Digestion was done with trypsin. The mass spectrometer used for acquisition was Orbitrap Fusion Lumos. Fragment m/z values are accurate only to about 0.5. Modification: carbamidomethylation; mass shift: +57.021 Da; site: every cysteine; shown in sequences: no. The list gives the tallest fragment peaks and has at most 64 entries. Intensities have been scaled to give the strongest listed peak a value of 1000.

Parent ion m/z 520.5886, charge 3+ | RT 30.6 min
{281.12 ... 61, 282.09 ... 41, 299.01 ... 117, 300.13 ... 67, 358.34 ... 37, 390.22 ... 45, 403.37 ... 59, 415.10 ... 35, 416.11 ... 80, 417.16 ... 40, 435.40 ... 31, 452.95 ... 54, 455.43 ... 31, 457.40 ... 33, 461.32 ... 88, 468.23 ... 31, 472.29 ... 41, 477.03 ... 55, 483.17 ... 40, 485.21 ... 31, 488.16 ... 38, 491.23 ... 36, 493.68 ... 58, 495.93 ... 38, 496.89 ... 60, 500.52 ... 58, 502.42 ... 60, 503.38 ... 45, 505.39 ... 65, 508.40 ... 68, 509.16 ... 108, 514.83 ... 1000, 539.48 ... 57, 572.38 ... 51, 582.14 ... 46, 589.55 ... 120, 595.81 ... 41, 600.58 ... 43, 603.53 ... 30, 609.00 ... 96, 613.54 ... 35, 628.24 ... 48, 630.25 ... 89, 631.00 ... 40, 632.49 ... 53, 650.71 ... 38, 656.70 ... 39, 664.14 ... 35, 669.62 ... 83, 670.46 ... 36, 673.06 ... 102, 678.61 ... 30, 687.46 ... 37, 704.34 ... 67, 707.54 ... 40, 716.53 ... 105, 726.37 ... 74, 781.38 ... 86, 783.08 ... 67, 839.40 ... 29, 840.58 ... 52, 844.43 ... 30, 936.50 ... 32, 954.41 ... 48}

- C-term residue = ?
  R (arginine).

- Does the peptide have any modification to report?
  No, none.

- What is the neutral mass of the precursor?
  1558.744 Da, where the mass equals 3 times (m/z − 1.00728).

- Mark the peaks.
  y3 +QSR: 390.22
y4 +A: 461.32
y5 +Q: 589.55
y6 +D: 704.34
y11++: 609.00
y12++ +Q: 673.06
y13++ +S: 716.53
prec-H2O+++: 514.83

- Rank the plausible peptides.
  - QSQGREGLDQAQSR: confident